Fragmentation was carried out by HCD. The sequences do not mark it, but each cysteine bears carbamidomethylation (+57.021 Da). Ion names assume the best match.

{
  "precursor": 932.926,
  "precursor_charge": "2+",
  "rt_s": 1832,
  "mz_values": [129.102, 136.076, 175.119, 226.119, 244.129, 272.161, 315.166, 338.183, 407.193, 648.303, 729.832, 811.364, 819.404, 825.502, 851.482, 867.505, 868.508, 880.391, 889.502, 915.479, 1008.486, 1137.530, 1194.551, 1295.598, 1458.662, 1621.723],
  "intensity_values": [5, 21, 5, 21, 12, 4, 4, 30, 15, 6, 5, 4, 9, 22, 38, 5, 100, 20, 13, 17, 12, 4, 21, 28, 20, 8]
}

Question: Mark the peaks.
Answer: 175.119 (y1 +R) | 338.183 (y2 +Y) | 880.391 (y7) | 1008.486 (y8 +K) | 1137.530 (y9 +E) | 1194.551 (y10 +G) | 1295.598 (y11 +T) | 648.303 (y11^2+) | 1458.662 (y12 +Y) | 729.832 (y12^2+) | 1621.723 (y13 +Y) | 811.364 (y13^2+) | 244.129 (b2 +[+43.0058]-SL) | 407.193 (b3 +Y) | 226.119 (b2-18) | 315.166 (int GEK) | 136.076 (imm(Y))

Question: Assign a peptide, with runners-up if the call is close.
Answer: [+43.0058]-SLYYTGEKGQNQDYR (secure)

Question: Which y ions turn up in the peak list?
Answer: y1, y2, y7, y8, y9, y10, y11, y12 and y13.